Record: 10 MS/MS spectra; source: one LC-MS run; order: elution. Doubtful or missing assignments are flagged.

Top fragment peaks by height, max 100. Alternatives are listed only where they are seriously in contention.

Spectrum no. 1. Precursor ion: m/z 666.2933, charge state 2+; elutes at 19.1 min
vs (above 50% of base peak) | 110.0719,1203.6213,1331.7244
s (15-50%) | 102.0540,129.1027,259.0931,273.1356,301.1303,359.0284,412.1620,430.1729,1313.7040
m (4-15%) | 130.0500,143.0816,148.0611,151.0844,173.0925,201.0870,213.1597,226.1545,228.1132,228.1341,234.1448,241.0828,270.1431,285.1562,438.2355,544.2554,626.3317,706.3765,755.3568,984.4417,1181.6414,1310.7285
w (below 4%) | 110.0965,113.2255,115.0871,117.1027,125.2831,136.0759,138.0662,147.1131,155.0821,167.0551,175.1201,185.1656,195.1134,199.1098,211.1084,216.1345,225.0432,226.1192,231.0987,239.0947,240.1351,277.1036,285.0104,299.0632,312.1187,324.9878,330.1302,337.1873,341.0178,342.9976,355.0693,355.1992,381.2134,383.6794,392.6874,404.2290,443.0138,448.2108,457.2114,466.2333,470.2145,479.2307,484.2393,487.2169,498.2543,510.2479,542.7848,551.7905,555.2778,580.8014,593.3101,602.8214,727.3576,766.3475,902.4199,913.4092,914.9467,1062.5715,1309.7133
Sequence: HYEPKEEAAEE
Probability: 99%
Formula: C57H82N14O23; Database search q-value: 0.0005; Precursor neutral mass: 1330.572 Da; Order taken from the database: H1-Y2, P4-E6
Marked peaks: 102.0540 -> immonium E, 110.0719 -> immonium H, 130.0500 -> y(1)-H2O, 136.0759 -> immonium Y, 148.0611 -> y(1), 259.0931 -> y(2)-H2O, 273.1356 -> a(2), 277.1036 -> y(2), 301.1303 -> b(2), 330.1302 -> y(3)-H2O, 337.1873 -> internal EPK-H2O, 355.1992 -> internal EPK, 383.6794 -> b(6)-H2O++, 392.6874 -> b(6)++, 412.1620 -> b(3)-H2O, 430.1729 -> b(3), 457.2114 -> b(7)++, 484.2393 -> internal EPKE, 555.2778 -> internal PKEEA, 766.3475 -> b(6)-H2O, 902.4199 -> y(8), 913.4092 -> b(7), 984.4417 -> b(8)

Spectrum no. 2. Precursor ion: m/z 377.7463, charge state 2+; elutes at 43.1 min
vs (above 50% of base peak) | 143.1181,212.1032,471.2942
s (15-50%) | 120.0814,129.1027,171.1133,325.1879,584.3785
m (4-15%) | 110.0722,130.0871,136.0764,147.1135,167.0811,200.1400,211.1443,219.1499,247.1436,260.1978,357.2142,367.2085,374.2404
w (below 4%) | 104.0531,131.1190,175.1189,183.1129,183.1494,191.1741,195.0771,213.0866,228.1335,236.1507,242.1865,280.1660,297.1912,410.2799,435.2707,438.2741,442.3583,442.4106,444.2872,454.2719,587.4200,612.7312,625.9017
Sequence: GIIPNIK
Probability: 99%
Formula: C35H63N9O9; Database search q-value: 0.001; Precursor neutral mass: 753.478 Da; Order taken from the database: G1-I2
Marked peaks: 129.1027 -> y(1)-H2O, 130.0871 -> y(1)-NH3, 143.1181 -> a(2), 147.1135 -> y(1), 171.1133 -> b(2), 183.1494 -> internal IP-CO, 200.1400 -> internal NI-CO, 211.1443 -> internal IP, 212.1032 -> internal PN, 228.1335 -> internal NI, 236.1507 -> y(4)++, 242.1865 -> y(2)-H2O, 260.1978 -> y(2), 325.1879 -> internal IPN, 357.2142 -> y(3)-NH3, 374.2404 -> y(3), 438.2741 -> internal IIPN, 454.2719 -> y(4)-NH3, 471.2942 -> y(4), 584.3785 -> y(5)

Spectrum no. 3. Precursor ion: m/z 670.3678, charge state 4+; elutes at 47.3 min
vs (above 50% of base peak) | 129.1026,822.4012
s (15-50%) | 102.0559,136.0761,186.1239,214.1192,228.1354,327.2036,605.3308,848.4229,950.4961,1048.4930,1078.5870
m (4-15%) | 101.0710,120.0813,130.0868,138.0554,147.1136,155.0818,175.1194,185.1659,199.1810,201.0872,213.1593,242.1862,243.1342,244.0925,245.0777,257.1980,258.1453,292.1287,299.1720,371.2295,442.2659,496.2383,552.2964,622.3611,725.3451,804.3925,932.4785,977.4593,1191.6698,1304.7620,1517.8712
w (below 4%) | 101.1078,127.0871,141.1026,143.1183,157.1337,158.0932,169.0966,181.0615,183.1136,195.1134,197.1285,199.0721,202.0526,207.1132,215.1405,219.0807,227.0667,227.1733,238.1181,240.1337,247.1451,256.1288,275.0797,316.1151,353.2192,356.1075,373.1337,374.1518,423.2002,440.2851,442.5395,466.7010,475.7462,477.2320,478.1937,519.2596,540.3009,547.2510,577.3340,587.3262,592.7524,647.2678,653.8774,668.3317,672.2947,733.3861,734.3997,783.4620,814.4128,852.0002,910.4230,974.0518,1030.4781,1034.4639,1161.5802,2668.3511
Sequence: KLEAYQDEALNVIIKKPGTAGYEK
Probability: 99%
Formula: C121H196N30O38; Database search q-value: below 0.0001; Precursor neutral mass: 2677.442 Da; Order taken from the database: K1-L2, N11-V12, T19-A20, G21-E23
Marked peaks: 101.0710 -> immonium Q, 101.1078 -> a(1), 102.0559 -> immonium E, 127.0871 -> internal PG-CO, 129.1026 -> y(1)-H2O, 130.0868 -> y(1)-NH3, 136.0761 -> immonium Y, 147.1136 -> y(1), 155.0818 -> internal PG, 185.1659 -> internal VI-CO, 186.1239 -> internal NV-CO, 201.0872 -> internal EA, 213.1593 -> internal VI, 214.1192 -> internal NV, 215.1405 -> internal LE-CO, 227.0667 -> internal DE-H2O, 228.1354 -> internal LN, 238.1181 -> internal PGT-H2O, 242.1862 -> b(2), 243.1342 -> internal LE, 244.0925 -> internal QD, 245.0777 -> internal DE, 256.1288 -> internal PGT, 257.1980 -> internal KK, 258.1453 -> y(2)-H2O, 292.1287 -> internal YQ, 299.1720 -> internal ALN, 316.1151 -> internal DEA, 327.2036 -> internal LNV, 353.2192 -> b(3)-H2O, 371.2295 -> b(3), 373.1337 -> internal QDE, 440.2851 -> internal LNVI, 442.2659 -> b(4), 475.7462 -> y(9)++, 477.2320 -> internal LEAY, 478.1937 -> internal AYQD, 496.2383 -> y(4), 547.2510 -> internal PGTAGY, 577.3340 -> a(5), 587.3262 -> b(5)-H2O, 605.3308 -> b(5), 668.3317 -> y(6), 725.3451 -> y(7), 733.3861 -> b(6), 804.3925 -> y(8)-H2O, 822.4012 -> y(8), 848.4229 -> b(7), 932.4785 -> y(9)-H2O, 950.4961 -> y(9), 977.4593 -> b(8), 1030.4781 -> b(9)-H2O, 1048.4930 -> b(9), 1078.5870 -> y(10), 1161.5802 -> b(10), 1191.6698 -> y(11), 1304.7620 -> y(12), 1517.8712 -> y(14)

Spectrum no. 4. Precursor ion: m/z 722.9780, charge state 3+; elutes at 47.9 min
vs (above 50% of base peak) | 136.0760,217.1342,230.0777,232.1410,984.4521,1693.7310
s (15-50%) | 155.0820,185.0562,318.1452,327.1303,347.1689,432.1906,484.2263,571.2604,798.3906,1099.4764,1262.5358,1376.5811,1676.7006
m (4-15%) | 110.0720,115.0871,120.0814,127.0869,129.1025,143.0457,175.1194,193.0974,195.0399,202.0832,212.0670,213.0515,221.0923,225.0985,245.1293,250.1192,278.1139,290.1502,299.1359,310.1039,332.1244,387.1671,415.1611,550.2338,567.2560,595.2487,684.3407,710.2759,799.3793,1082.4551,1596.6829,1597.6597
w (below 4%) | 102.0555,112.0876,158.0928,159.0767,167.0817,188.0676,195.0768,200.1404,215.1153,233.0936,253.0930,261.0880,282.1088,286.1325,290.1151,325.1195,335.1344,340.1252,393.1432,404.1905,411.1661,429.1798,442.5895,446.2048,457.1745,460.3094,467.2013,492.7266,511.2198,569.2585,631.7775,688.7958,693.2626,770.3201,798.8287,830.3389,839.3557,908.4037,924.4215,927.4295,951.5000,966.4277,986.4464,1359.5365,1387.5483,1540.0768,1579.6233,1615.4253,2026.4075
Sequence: DNPFPGYNYDGENLSHDGR
Probability: 99%
Formula: C93H127N27O34; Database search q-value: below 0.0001; Precursor neutral mass: 2165.912 Da; Order taken from the database: D1-N2
Marked peaks: 102.0555 -> immonium E, 110.0720 -> immonium H, 112.0876 -> immonium R-NH3, 120.0814 -> immonium F, 127.0869 -> internal PG-CO, 136.0760 -> immonium Y, 155.0820 -> internal PG, 158.0928 -> y(1)-NH3, 175.1194 -> y(1), 193.0974 -> internal GY-CO, 202.0832 -> a(2), 212.0670 -> b(2)-H2O, 213.0515 -> b(2)-NH3, 215.1153 -> y(2)-NH3, 217.1342 -> internal PF-CO, 221.0923 -> internal GY, 225.0985 -> internal SH, 230.0777 -> b(2), 232.1410 -> y(2), 245.1293 -> internal PF, 250.1192 -> internal YN-CO, 253.0930 -> internal HD, 278.1139 -> internal YN, 286.1325 -> y(5)++, 299.1359 -> a(3), 310.1039 -> b(3)-NH3, 318.1452 -> internal PGY, 327.1303 -> b(3), 335.1344 -> internal GYN, 340.1252 -> internal SHD, 347.1689 -> y(3), 393.1432 -> internal NYD, 432.1906 -> internal PGYN, 457.1745 -> b(4)-NH3, 467.2013 -> y(4)-NH3, 484.2263 -> y(4), 492.7266 -> y(9)++, 550.2338 -> y(10)++, 571.2604 -> b(5), 595.2487 -> internal PGYNY, 631.7775 -> y(11)++, 684.3407 -> y(6), 688.7958 -> y(12)++, 710.2759 -> internal PGYNYD, 770.3201 -> y(13)++, 798.3906 -> y(7), 798.8287 -> y(14)++, 927.4295 -> y(8), 966.4277 -> y(9)-H2O, 984.4521 -> y(9), 1082.4551 -> y(10)-NH3, 1099.4764 -> y(10), 1262.5358 -> y(11), 1359.5365 -> y(12)-NH3, 1376.5811 -> y(12), 1579.6233 -> b(14)-NH3, 1596.6829 -> b(14), 1676.7006 -> y(15)-NH3, 1693.7310 -> y(15)

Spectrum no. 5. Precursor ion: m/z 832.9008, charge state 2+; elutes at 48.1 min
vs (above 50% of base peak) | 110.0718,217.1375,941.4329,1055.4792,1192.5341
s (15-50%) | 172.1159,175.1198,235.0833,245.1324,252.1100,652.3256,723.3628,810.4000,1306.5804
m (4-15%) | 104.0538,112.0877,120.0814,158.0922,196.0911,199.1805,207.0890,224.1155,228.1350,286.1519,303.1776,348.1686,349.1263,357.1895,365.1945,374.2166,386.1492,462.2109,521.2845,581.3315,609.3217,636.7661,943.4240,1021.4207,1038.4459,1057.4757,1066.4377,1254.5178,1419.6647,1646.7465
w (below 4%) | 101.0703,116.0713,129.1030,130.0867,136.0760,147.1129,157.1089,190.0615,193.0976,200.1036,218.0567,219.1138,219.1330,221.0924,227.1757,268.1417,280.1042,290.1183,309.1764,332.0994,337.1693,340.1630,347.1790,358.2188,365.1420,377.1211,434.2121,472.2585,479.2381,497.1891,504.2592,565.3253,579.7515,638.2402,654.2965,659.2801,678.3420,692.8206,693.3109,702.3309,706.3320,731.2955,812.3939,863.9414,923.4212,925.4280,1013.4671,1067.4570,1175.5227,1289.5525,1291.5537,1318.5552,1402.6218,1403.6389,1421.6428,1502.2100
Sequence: MIINHNMSAMFAQR with an M+1 precursor
Probability: 90%
Formula: C70H114N22O19S3; Precursor neutral mass: 1663.787 Da (M+1 peak); Order taken from the database: M1-I2
Marked peaks: 101.0703 -> immonium Q, 104.0538 -> immonium M, 110.0718 -> immonium H, 112.0877 -> immonium R-NH3, 120.0814 -> immonium F, 157.1089 -> y(1)-H2O, 158.0922 -> y(1)-NH3, 175.1198 -> y(1), 199.1805 -> internal II-CO, 200.1036 -> internal AQ, 217.1375 -> a(2), 219.1138 -> internal FA, 224.1155 -> internal NH-CO, 227.1757 -> internal II, 228.1350 -> internal IN, 245.1324 -> b(2), 252.1100 -> internal NH, 286.1519 -> y(2)-NH3, 290.1183 -> internal MSA, 303.1776 -> y(2), 357.1895 -> y(3)-NH3, 358.2188 -> b(3), 365.1945 -> internal INH, 374.2166 -> y(3), 462.2109 -> b(8)-H2O++, 472.2585 -> b(4), 479.2381 -> internal INHN, 504.2592 -> y(4)-NH3, 521.2845 -> y(4), 609.3217 -> b(5), 652.3256 -> y(5), 706.3320 -> b(6)-NH3, 723.3628 -> b(6), 810.4000 -> y(7), 923.4212 -> b(8)-H2O, 941.4329 -> b(8), 1038.4459 -> y(9)-NH3, 1055.4792 -> y(9), 1175.5227 -> y(10)-NH3, 1192.5341 -> y(10), 1289.5525 -> y(11)-NH3, 1306.5804 -> y(11), 1402.6218 -> y(12)-NH3, 1419.6647 -> y(12)

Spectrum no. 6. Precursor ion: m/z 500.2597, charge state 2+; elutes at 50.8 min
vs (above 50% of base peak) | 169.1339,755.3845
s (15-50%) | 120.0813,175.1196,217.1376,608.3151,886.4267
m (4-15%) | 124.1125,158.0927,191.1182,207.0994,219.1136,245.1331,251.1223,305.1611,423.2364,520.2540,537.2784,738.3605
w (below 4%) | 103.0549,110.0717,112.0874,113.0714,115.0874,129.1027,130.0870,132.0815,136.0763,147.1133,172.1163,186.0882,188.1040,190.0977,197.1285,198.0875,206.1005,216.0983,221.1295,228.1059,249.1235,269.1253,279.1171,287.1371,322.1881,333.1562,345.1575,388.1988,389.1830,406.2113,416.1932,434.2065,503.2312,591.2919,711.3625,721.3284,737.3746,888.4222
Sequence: LMFANTFR
Probability: 99%
Formula: C46H70N12O11S; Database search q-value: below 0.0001; Precursor neutral mass: 998.505 Da; Order taken from the database: none
Marked peaks: 112.0874 -> immonium R-NH3, 120.0813 -> immonium F, 158.0927 -> y(1)-NH3, 175.1196 -> y(1), 186.0882 -> internal AN, 188.1040 -> internal NT-CO, 191.1182 -> internal FA-CO, 198.0875 -> internal NT-H2O, 216.0983 -> internal NT, 217.1376 -> a(2), 219.1136 -> internal FA, 221.1295 -> internal TF-CO, 245.1331 -> b(2), 249.1235 -> internal TF, 251.1223 -> internal MF-CO, 269.1253 -> internal ANT-H2O, 279.1171 -> internal MF, 287.1371 -> internal ANT, 305.1611 -> y(2)-NH3, 322.1881 -> y(2), 333.1562 -> internal FAN, 406.2113 -> y(3)-NH3, 423.2364 -> y(3), 434.2065 -> internal FANT, 520.2540 -> y(4)-NH3, 537.2784 -> y(4), 591.2919 -> y(5)-NH3, 608.3151 -> y(5), 737.3746 -> y(6)-H2O, 738.3605 -> y(6)-NH3, 755.3845 -> y(6), 886.4267 -> y(7)

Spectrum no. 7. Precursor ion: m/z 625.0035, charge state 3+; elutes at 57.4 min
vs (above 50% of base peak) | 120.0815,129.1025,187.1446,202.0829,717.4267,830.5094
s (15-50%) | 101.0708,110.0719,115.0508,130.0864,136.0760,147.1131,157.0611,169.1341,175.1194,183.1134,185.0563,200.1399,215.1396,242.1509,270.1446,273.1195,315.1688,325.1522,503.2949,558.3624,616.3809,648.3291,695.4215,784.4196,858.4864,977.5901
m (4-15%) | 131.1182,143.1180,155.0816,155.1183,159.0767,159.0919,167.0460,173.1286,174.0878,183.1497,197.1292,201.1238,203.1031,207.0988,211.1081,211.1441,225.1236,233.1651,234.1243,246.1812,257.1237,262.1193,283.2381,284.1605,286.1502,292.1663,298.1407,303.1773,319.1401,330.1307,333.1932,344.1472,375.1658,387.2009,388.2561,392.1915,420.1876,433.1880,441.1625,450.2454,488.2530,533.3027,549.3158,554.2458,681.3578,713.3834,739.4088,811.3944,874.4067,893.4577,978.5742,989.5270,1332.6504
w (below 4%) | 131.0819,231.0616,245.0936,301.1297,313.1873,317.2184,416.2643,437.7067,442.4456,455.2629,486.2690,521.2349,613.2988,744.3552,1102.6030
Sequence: KIEIGGDAPVSIQTMWK
Probability: 90%
Formula: C84H137N21O25S; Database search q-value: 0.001; Precursor neutral mass: 1871.989 Da; Order taken from the database: K1-G5, G6-D7, P9-V10, S11-M15
Marked peaks: 101.0708 -> immonium Q, 129.1025 -> y(1)-H2O, 130.0864 -> y(1)-NH3, 147.1131 -> y(1), 159.0919 -> immonium W, 333.1932 -> y(2), 488.2530 -> y(8)-NH3++, 713.3834 -> b(7), 784.4196 -> b(8), 893.4577 -> y(7), 1332.6504 -> y(12)
Another precursor seems to contribute: SNIQVDDLMYHGLAAVK (3+), giving 202.0829 -> b(2), 246.1812 -> y(2), 315.1688 -> b(3), 317.2184 -> y(3), 388.2561 -> y(4), 558.3624 -> y(6), 695.4215 -> y(7), 858.4864 -> y(8), 989.5270 -> y(9), 1102.6030 -> y(10)

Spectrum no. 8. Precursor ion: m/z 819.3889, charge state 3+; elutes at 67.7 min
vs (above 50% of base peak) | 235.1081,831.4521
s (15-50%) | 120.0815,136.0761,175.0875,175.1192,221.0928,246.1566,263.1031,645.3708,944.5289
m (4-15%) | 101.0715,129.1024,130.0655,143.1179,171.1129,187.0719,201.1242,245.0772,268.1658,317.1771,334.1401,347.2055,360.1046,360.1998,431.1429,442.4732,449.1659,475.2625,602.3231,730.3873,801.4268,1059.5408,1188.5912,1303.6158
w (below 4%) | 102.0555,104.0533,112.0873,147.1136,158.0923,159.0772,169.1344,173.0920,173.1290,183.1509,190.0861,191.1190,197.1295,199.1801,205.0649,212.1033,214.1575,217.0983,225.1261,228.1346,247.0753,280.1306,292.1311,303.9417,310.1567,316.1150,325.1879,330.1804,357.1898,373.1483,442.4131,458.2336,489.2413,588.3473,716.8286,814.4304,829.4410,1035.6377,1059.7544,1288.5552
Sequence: ATLMDEVAM[+15.9949]GYTVEQAQIEANR
Probability: 50%
Could also be: ATLM[+15.9949]DEVAMGYTVEQAQIEANR (prob. 40%)
The doubt is over which residue is modified.
Precursor neutral mass: 2455.145 Da
Marked peaks for the leading candidate: 101.0715 -> immonium Q, 102.0555 -> immonium E, 104.0533 -> immonium M, 112.0873 -> immonium R-NH3, 136.0761 -> immonium Y, 158.0923 -> y(1)-NH3, 173.0920 -> b(2), 175.1192 -> y(1), 268.1658 -> b(3)-H2O, 360.1998 -> y(3), 489.2413 -> y(4), 602.3231 -> y(5), 730.3873 -> y(6), 801.4268 -> y(7)
Another precursor seems to contribute: DFADEDIWGIQTAR (2+), giving 246.1566 -> y(2), 263.1031 -> b(2), 334.1401 -> b(3), 347.2055 -> y(3), 449.1659 -> b(4), 475.2625 -> y(4), 588.3473 -> y(5), 645.3708 -> y(6), 831.4521 -> y(7), 944.5289 -> y(8)

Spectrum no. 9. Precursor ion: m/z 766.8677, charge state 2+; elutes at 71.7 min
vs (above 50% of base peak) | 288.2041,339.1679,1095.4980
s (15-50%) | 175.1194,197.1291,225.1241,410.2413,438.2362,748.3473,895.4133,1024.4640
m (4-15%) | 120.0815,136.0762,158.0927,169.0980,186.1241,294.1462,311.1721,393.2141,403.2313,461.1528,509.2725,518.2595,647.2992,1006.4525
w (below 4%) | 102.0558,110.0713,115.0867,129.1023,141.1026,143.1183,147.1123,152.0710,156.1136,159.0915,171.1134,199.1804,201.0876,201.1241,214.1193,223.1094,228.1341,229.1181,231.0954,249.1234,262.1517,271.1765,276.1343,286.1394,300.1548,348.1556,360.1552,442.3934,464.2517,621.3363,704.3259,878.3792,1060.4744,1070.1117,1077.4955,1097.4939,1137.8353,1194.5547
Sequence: [-17.0265]-QLNVAEFTEDDIR
Probability: 99%
Formula: C66H101N17O25; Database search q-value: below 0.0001; Precursor neutral mass: 1531.721 Da; Order taken from the database: Q1-L2
Marked peaks: 102.0558 -> immonium E, 120.0815 -> immonium F, 143.1183 -> internal VA-CO, 158.0927 -> y(1)-NH3, 171.1134 -> internal VA, 175.1194 -> y(1), 186.1241 -> internal NV-CO, 197.1291 -> a(2), 201.0876 -> internal AE, 201.1241 -> internal DI-CO, 214.1193 -> internal NV, 225.1241 -> b(2), 228.1341 -> internal LN, 229.1181 -> internal DI, 249.1234 -> internal FT, 271.1765 -> y(2)-NH3, 288.2041 -> y(2), 300.1548 -> internal VAE, 311.1721 -> a(3), 339.1679 -> b(3), 348.1556 -> internal AEF, 403.2313 -> y(3), 410.2413 -> a(4), 438.2362 -> b(4), 461.1528 -> internal TEDD, 509.2725 -> b(5), 518.2595 -> y(4), 647.2992 -> y(5), 748.3473 -> y(6), 895.4133 -> y(7), 1006.4525 -> y(8)-H2O, 1024.4640 -> y(8), 1077.4955 -> y(9)-H2O, 1095.4980 -> y(9), 1194.5547 -> y(10)

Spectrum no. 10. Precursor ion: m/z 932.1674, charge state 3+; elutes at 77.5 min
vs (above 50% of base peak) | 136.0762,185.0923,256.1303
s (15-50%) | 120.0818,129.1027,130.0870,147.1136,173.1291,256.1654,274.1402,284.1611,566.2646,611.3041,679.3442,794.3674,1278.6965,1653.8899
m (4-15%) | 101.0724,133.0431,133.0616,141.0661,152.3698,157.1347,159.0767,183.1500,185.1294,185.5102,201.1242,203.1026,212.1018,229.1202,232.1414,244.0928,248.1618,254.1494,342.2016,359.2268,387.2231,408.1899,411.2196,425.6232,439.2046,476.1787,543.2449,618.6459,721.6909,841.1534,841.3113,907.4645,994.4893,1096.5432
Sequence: TTAIIDAGEGLVIFDPSKELLAEYTK
Probability: 90%
Formula: C127H204N28O42; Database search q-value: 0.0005; Precursor neutral mass: 2793.480 Da; Order taken from the database: I5-V12, I13-D15, P16-L21, A22-E23
Marked peaks: 120.0818 -> immonium F, 129.1027 -> y(1)-H2O, 130.0870 -> y(1)-NH3, 136.0762 -> immonium Y, 147.1136 -> y(1), 157.1347 -> internal AI-CO, 185.0923 -> b(2)-H2O, 185.1294 -> internal AI, 201.1242 -> internal ID-CO, 203.1026 -> b(2), 229.1202 -> internal ID, 244.0928 -> internal DAG, 248.1618 -> y(2), 256.1303 -> b(3)-H2O, 274.1402 -> b(3), 342.2016 -> internal IID, 359.2268 -> a(4), 387.2231 -> b(4), 411.2196 -> y(3), 611.3041 -> y(5), 1278.6965 -> y(11), 1653.8899 -> y(14)
Another precursor seems to contribute: LTSIEWGAFYDC[+57.0215]SGLTSIDLSAC[+57.0215]TK (3+), giving 408.1899 -> y(3), 566.2646 -> y(5), 679.3442 -> y(6), 794.3674 -> y(7), 994.4893 -> y(9)

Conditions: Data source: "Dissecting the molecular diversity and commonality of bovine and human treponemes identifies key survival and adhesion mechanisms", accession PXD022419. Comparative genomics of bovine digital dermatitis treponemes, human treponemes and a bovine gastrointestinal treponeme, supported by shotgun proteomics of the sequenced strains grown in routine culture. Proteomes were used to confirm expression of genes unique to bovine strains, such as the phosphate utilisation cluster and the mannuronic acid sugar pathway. The sample: material: cell pellet. Cleaved with trypsin. Analysis was carried out on Q Exactive.